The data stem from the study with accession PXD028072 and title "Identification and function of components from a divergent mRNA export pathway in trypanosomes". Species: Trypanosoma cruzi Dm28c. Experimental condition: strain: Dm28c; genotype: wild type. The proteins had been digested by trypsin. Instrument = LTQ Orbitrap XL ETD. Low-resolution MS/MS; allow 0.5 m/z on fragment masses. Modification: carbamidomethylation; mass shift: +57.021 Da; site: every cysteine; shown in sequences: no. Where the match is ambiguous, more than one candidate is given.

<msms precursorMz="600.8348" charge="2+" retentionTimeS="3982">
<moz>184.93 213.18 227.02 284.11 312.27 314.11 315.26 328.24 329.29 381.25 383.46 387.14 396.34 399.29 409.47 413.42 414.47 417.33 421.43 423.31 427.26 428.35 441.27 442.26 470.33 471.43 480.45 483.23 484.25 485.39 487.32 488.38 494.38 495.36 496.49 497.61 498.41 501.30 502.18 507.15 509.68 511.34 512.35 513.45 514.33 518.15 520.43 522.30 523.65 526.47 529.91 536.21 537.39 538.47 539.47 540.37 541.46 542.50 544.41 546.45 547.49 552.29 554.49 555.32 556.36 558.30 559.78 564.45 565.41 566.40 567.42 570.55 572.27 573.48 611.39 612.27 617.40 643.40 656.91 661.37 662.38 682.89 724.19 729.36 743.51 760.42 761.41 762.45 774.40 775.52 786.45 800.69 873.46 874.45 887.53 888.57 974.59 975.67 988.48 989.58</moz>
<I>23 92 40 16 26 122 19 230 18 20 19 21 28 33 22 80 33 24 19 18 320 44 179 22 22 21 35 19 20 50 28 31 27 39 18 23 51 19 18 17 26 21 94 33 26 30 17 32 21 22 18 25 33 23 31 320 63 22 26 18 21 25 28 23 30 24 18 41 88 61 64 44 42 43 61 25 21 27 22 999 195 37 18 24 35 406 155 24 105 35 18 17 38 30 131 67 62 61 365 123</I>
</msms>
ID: VLDLVAYISAH, near certain
Chemical formula: C56H89N13O16; Calculated mass: 1199.6550 Da; Error: +0.0 ppm; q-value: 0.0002; Measured neutral mass: 1199.655 Da; Residues whose order the peaks leave open: V1-L2, A10-H11
Fragment matches: {"b2": 213.18, "y3": 314.11, "b3": 328.24, "y4": 427.26, "y4 iso1": 428.35, "b4": 441.27, "b4 iso1": 442.26, "a5": 512.35, "b5-H2O": 522.30, "b5": 540.37, "b5 iso1": 541.46, "y5-H2O": 572.27, "b6": 611.39, "b6 iso1": 612.27, "y6-H2O": 643.40, "y6": 661.37, "y6 iso1": 662.38, "y7": 760.42, "y7 iso1": 761.41, "b7": 774.40, "b7 iso1": 775.52, "y8": 873.46, "b8": 887.53, "b8 iso1": 888.57, "b9": 974.59, "y9": 988.48, "y9 iso1": 989.58}